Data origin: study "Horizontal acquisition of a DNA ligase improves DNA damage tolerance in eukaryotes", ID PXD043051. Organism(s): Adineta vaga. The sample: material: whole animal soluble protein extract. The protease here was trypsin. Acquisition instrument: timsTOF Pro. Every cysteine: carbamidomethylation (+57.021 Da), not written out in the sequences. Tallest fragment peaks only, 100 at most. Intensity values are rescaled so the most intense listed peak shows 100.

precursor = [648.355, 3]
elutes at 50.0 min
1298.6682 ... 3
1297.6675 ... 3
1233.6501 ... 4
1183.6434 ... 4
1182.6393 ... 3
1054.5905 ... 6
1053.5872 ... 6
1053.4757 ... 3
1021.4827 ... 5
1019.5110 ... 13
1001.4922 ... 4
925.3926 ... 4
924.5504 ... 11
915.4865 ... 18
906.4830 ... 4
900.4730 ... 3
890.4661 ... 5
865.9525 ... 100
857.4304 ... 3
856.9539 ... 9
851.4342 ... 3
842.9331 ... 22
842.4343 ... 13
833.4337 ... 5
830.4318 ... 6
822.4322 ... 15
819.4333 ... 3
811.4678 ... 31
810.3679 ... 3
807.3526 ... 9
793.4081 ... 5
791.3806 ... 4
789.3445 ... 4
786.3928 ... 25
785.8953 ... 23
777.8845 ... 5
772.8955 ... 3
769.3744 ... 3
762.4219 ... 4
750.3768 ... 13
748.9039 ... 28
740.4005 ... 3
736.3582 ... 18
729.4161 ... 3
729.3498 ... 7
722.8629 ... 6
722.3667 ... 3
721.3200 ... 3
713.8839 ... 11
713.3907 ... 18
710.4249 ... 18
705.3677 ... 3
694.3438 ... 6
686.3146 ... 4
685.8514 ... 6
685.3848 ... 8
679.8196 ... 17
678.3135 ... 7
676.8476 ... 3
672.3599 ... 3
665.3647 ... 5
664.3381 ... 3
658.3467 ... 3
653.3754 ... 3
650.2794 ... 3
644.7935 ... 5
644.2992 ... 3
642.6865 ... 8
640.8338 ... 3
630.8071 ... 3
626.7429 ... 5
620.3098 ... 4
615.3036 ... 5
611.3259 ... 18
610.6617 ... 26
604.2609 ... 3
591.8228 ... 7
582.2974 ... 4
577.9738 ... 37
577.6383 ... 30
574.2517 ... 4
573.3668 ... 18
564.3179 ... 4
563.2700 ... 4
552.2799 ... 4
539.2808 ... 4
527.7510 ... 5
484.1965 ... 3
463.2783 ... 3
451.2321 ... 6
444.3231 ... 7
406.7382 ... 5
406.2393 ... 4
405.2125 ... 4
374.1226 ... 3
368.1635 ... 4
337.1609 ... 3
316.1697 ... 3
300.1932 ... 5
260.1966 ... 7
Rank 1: unassigned